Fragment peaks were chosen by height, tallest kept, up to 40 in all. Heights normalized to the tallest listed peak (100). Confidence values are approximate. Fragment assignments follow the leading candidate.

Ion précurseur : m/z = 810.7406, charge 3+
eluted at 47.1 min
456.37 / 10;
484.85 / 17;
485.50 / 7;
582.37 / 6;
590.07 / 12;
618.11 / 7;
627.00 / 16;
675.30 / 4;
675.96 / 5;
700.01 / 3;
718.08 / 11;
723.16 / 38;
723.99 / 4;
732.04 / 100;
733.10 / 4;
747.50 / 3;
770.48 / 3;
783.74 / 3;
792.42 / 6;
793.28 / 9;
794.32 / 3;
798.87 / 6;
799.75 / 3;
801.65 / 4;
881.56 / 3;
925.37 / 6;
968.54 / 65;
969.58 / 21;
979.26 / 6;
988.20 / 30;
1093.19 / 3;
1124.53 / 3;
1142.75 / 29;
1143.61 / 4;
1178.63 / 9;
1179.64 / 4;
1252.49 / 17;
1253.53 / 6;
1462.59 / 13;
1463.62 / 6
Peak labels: y4+ 456.37, y7+ 770.48, y9+ 968.54, y9++ 484.85, y11+ 1178.63, y11++ 590.07, b6+ 793.28, b9+ 1124.53, b10+ 1252.49, b10++ 627.00, b11++ 675.30, b12+ 1462.59, b12++ 732.04, b15++ 881.56, b17++ 988.20, b19++ 1093.19, b20++ 1142.75, b12-H2O++ or b12-NH3++ 723.16, b6+ iso1 794.32, y9+ iso1 969.58, y11+ iso1 1179.64, b10+ iso1 1253.53, b12+ iso1 1463.62
Peptide candidates:
#1 M[+15.9949]RYDPNTDDQPIPTTNVPIVK, probability 99%
Theoretical neutral mass: 2429.1897 Da; Explained intensity: 83%; Backbone bonds with an ion: 10 of 20; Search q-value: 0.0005

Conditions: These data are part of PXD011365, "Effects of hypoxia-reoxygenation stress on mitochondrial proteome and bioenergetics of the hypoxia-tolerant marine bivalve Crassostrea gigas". The sample material stems from Magallana gigas. Experimental condition: material: gill mitochondria. The proteins underwent trypsin digestion. Which fragmentation method? CID. Expect fragment mass errors of up to 0.5 m/z.